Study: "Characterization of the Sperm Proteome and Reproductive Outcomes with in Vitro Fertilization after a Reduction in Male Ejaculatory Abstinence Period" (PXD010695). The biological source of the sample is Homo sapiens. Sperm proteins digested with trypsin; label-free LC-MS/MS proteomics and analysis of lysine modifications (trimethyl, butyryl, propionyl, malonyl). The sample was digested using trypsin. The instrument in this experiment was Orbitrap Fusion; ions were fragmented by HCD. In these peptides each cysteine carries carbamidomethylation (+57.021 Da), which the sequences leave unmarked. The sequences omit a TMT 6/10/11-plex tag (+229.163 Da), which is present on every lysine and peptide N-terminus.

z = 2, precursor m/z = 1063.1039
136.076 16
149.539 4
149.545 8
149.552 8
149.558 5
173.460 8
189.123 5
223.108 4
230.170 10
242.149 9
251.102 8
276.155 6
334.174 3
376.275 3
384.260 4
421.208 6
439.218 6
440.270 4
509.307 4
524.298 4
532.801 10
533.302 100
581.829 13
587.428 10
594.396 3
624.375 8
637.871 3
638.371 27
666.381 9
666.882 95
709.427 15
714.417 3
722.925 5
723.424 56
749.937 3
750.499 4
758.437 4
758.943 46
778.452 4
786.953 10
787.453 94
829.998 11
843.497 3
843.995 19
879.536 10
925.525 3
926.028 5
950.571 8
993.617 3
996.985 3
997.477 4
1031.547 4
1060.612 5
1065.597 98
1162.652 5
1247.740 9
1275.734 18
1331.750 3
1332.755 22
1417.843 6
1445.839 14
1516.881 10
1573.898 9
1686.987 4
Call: KYEADPIGIAGLYSGI
ID confidence: 0.99
Next best: none
PTMs: only the fixed ones; Calculated monoisotopic mass: 2124.1873 Da; Precursor mass error: +2.8 ppm; Share of listed intensity explained: 69%; Backbone bonds with an ion: 13 of 15; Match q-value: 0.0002; Source protein: Probable inactive ribonuclease-like protein 13 (RNASE13, Q5GAN3); Protein's organism: Homo sapiens; Stretches of unproven order: Y2-E3, G15-I16
Peak identities:
189.12	y2
276.16	y3
439.22	y4
1060.61	y11
587.43	b1
879.54	b3
950.57	b4
1065.60	b5
1162.65	b6
1275.73	b7
1332.76	b8
666.88	b8^2
1445.84	b9
723.42	b9^2
1516.88	b10
758.94	b10^2
1573.90	b11
787.45	b11^2
1686.99	b12
844.00	b12^2
925.53	b13^2
421.21	y4-H2O
714.42	b9-H2O^2
749.94	b10-H2O^2
778.45	b11-H2O^2
1247.74	a7
1417.84	a9
223.11	int. YS-CO
242.15	int. GIA
251.10	int. YS
334.17	int. GLY
509.31	int. PIGIAG
136.08	imm(Y)
230.17	cleaved tag
926.03	b13^2+i